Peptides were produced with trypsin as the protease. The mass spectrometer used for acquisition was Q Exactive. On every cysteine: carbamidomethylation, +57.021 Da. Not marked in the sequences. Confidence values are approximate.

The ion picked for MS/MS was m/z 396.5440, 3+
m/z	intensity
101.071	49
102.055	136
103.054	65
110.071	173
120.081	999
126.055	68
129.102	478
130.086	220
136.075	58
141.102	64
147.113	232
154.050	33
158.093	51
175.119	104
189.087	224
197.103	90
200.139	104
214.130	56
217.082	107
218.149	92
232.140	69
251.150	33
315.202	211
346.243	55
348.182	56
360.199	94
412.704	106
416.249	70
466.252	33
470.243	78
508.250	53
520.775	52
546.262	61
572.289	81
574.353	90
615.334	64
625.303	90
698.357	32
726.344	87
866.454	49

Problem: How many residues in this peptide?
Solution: Its length is 11 residues.

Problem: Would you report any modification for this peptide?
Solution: None to report.

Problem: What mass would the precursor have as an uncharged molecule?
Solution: From (m/z − 1.00728) × 3 we get 1186.610 Da.

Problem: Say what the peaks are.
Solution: 147.113: y_1, 218.149: y_2, 315.202: y_3, 416.249: y_4, 520.775: y_10++, 572.289: b_5, 129.102: y_1-H2O, 130.086: y_1-NH3, 200.139: y_2-H2O, 214.130: internal GR, 102.055: Imm-E, 120.081: Imm-F

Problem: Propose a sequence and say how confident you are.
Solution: FGRPNAETPAK - 0.99